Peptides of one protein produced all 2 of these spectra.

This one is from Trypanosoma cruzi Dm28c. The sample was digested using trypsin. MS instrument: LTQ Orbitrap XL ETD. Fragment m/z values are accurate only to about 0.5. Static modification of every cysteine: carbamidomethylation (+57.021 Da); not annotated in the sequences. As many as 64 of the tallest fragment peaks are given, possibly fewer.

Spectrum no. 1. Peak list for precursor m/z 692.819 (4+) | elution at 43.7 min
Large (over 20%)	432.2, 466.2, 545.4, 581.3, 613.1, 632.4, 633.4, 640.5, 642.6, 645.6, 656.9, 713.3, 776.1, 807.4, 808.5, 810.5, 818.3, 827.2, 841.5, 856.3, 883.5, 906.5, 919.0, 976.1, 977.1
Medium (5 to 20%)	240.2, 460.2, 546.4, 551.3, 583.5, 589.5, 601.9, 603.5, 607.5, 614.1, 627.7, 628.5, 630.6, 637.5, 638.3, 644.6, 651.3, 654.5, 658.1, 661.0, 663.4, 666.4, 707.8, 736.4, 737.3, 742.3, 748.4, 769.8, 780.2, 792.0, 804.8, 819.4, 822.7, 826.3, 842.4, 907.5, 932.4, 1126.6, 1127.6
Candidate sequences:
- GQHWGSQPGHTVDYTNANWSLQER (prob. 0.99)
Peak identities:
- 432.2: y3 +QER
- 545.4: y4 +L
- 632.4: y5 +S
- 818.3: y6 +W
- 932.4: y7 +N
- 776.1: b14++
- 826.3: b15++ +T
- 883.5: b16++ +N
- 919.0: b17++ +A
- 976.1: b18++ +N
- 713.3: b19+++ +W
- 546.4: y4 iso1
- 633.4: y5 iso1
- 819.4: y6 iso1

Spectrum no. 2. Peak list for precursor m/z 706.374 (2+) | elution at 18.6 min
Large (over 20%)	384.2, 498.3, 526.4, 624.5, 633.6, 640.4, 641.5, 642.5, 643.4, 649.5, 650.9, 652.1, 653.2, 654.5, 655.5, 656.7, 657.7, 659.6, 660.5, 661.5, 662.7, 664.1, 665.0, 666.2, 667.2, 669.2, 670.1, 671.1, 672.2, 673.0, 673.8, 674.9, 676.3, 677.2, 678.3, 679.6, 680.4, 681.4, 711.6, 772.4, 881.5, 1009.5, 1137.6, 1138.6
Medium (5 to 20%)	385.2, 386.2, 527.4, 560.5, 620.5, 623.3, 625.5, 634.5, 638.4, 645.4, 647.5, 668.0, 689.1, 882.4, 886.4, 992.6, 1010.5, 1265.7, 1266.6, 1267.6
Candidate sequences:
- RVQAANGPSQQQK (prob. 0.99)
Peak identities:
- 772.4: y7
- 886.4: y8 +N
- 384.2: b3 +RVQ
- 526.4: b5 +AA
- 640.4: b6 +N
- 881.5: b9 +GPS
- 1009.5: b10 +Q
- 1137.6: b11 +Q
- 1265.7: b12 +Q
- 633.6: b12++
- 623.3: b6-NH3
- 992.6: b10-NH3
- 498.3: a5
- 527.4: b5 iso1
- 641.5: b6 iso1
- 882.4: b9 iso1
- 1010.5: b10 iso1
- 1138.6: b11 iso1
- 1266.6: b12 iso1

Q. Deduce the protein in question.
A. Uncharacterized protein (TCDM_00495, V5BBT3).

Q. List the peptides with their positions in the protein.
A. RVQAANGPSQQQK (52-64), GQHWGSQPGHTVDYTNANWSLQER (247-270).

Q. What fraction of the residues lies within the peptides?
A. Covered residues: 37/337 (11%).